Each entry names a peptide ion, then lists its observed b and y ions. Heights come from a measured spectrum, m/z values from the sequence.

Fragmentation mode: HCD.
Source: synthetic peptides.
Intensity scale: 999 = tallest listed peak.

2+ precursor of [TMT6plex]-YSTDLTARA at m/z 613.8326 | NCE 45
#1 (246.156,130) [y2]
#2 (317.193,80) [y3]
#3 (393.234,190) [b1]
#4 (418.241,50) [y4]
#5 (480.266,110) [b2]
#6 (531.325,450) [y5]
#7 (581.313,120) [b3]
#8 (646.352,40) [y6]
#9 (696.340,999) [b4]
#10 (809.424,160) [b5]
#11 (834.432,90) [y8]
#12 (910.472,60) [b6]

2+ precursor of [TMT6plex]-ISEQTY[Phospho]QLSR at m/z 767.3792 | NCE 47
#1 (175.119,999) [y1]
#2 (262.151,480) [y2]
#3 (343.254,649) [b1]
#4 (375.235,170) [y3]
#5 (430.286,340) [b2]
#6 (503.294,80) [y4]
#7 (559.329,440) [b3]
#8 (687.387,340) [b4]
#9 (746.323,40) [y5]
#10 (788.435,210) [b5]
#11 (847.371,30) [y6]
#12 (1031.465,30) [b6]
#13 (1159.523,10) [b7]
#14 (1191.504,40) [y9]

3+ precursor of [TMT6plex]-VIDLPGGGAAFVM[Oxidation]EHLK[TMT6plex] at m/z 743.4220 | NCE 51
#1 (313.713,40) [y3^2]
#2 (329.239,300) [b1]
#3 (376.276,360) [y1]
#4 (442.323,120) [b2]
#5 (489.360,270) [y2]
#6 (557.350,999) [b3]
#7 (626.419,70) [y3]
#8 (670.434,440) [b4]
#9 (755.461,20) [y4]
#10 (824.508,20) [b6]
#11 (881.529,20) [b7]
#12 (938.551,70) [b8]
#13 (1009.588,30) [b9]
#14 (1080.625,10) [b10]

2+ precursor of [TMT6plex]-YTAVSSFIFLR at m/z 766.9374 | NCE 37
#1 (175.119,999) [y1]
#2 (288.203,110) [y2]
#3 (393.234,490) [b1]
#4 (435.271,100) [y3]
#5 (494.281,270) [b2]
#6 (548.355,60) [y4]
#7 (565.318,470) [b3]
#8 (664.387,360) [b4]
#9 (695.424,60) [y5]
#10 (751.419,200) [b5]
#11 (782.456,90) [y6]
#12 (838.451,430) [b6]
#13 (869.488,260) [y7]
#14 (968.556,270) [y8]
#15 (985.519,500) [b7]
#16 (1039.594,300) [y9]
#17 (1098.603,340) [b8]
#18 (1140.641,569) [y10]
#19 (1245.672,140) [b9]

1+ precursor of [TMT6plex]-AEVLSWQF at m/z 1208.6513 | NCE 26
#1 (301.207,60) [b1]
#2 (430.250,230) [b2]
#3 (529.318,629) [b3]
#4 (642.402,869) [b4]
#5 (729.434,859) [b5]
#6 (915.514,519) [b6]
#7 (1043.572,999) [b7]

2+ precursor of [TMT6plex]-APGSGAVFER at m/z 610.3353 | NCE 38
#1 (175.119,629) [y1]
#2 (301.207,999) [b1]
#3 (304.162,50) [y2]
#4 (398.260,20) [b2]
#5 (451.230,80) [y3]
#6 (455.282,20) [b3]
#7 (460.235,50) [y9^2]
#8 (542.314,30) [b4]
#9 (550.298,30) [y4]
#10 (599.335,130) [b5]
#11 (621.336,20) [y5]
#12 (670.372,300) [b6]
#13 (678.357,40) [y6]
#14 (765.389,30) [y7]
#15 (769.441,200) [b7]
#16 (822.410,70) [y8]
#17 (916.509,50) [b8]
#18 (919.463,649) [y9]
#19 (1045.552,70) [b9]

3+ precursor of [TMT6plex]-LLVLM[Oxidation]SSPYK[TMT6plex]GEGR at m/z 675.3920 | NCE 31
#1 (175.119,222) [y1]
#2 (232.140,999) [y2]
#3 (343.254,582) [b1]
#4 (388.235,83) [y5^2]
#5 (418.204,111) [y4]
#6 (456.338,416) [b2]
#7 (518.293,444) [y7^2]
#8 (555.407,582) [b3]
#9 (561.809,277) [y8^2]
#10 (605.325,250) [y9^2]
#11 (668.491,555) [b4]
#12 (678.843,111) [y10^2]
#13 (735.385,194) [y11^2]
#14 (775.462,55) [y5]
#15 (784.919,250) [y12^2]
#16 (803.986,139) [b10^2]
#17 (815.526,111) [b5]
#18 (832.497,55) [b11^2]
#19 (841.461,472) [y13^2]
#20 (897.018,749) [b12^2]
#21 (925.529,166) [b13^2]
#22 (938.526,28) [y6]
#23 (989.590,139) [b7]
#24 (1035.578,333) [y7]
#25 (1122.610,55) [y8]
#26 (1209.642,83) [y9]

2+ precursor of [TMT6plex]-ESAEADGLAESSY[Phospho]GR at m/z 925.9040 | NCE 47
#1 (175.119,899) [y1]
#2 (232.140,310) [y2]
#3 (359.213,999) [b1]
#4 (446.245,859) [b2]
#5 (475.170,130) [y3]
#6 (517.282,609) [b3]
#7 (562.202,200) [y4]
#8 (646.325,969) [b4]
#9 (649.234,539) [y5]
#10 (717.362,240) [b5]
#11 (832.389,589) [b6]
#12 (849.314,90) [y7]
#13 (889.410,939) [b7]
#14 (1002.494,200) [b8]
#15 (1019.419,400) [y9]

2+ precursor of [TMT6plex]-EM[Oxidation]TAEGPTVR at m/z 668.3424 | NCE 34
#1 (175.119,629) [y1]
#2 (274.187,60) [y2]
#3 (359.213,360) [b1]
#4 (472.288,50) [y4]
#5 (506.248,60) [b2]
#6 (529.309,999) [y5]
#7 (607.296,40) [b3]
#8 (658.352,50) [y6]
#9 (678.333,90) [b4]
#10 (729.389,200) [y7]
#11 (807.376,270) [b5]
#12 (830.437,60) [y8]
#13 (864.397,70) [b6]
#14 (977.472,40) [y9]
#15 (1062.497,50) [b8]

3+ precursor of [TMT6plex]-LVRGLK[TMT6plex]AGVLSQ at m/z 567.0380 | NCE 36
#1 (147.076,741) [y1]
#2 (234.108,898) [y2]
#3 (299.716,135) [b3^2]
#4 (343.254,112) [b1]
#5 (347.193,112) [y3]
#6 (563.397,90) [b6^2]
#7 (627.427,404) [b8^2]
#8 (655.445,202) [b4]
#9 (676.961,999) [b9^2]
#10 (678.930,146) [y11^2]
#11 (733.503,831) [b10^2]
#12 (777.019,382) [b11^2]

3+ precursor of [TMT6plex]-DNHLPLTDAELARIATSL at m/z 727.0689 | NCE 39
#1 (110.071,340) [H immonium]
#2 (132.102,60) [y1]
#3 (219.134,60) [y2]
#4 (298.653,430) [b3^2]
#5 (345.197,190) [b1]
#6 (355.195,180) [b4^2]
#7 (403.722,50) [b5^2]
#8 (459.240,549) [b2]
#9 (568.301,519) [b8^2]
#10 (596.299,999) [b3]
#11 (660.404,40) [y6]
#12 (709.383,300) [b4]
#13 (731.441,100) [y7]
#14 (844.525,130) [y8]
#15 (973.568,90) [y9]
#16 (1044.605,240) [y10]
#17 (1159.632,100) [y11]
#18 (1260.679,200) [y12]
#19 (1373.763,70) [y13]
#20 (1470.816,130) [y14]

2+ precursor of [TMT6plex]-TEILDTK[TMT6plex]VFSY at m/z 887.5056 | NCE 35
#1 (331.218,410) [b1]
#2 (460.260,839) [b2]
#3 (573.345,430) [b3]
#4 (630.384,839) [b7^2]
#5 (679.918,729) [b8^2]
#6 (686.429,320) [b4]
#7 (753.453,589) [b9^2]
#8 (796.969,240) [b10^2]
#9 (801.456,999) [b5]
#10 (872.508,190) [y5]
#11 (902.503,150) [b6]
#12 (973.556,679) [y6]
#13 (1088.583,230) [y7]
#14 (1201.667,380) [y8]
#15 (1314.751,160) [y9]
#16 (1443.793,150) [y10]

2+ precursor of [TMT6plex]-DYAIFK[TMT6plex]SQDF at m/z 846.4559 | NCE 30
#1 (345.197,300) [b1]
#2 (508.260,120) [b2]
#3 (579.298,190) [b3]
#4 (598.858,230) [b6^2]
#5 (642.374,110) [b7^2]
#6 (692.382,230) [b4]
#7 (706.403,200) [b8^2]
#8 (763.916,999) [b9^2]
#9 (839.450,70) [b5]
#10 (853.462,100) [y5]
#11 (1000.530,160) [y6]
#12 (1113.614,70) [y7]
#13 (1184.651,60) [y8]
#14 (1347.715,100) [y9]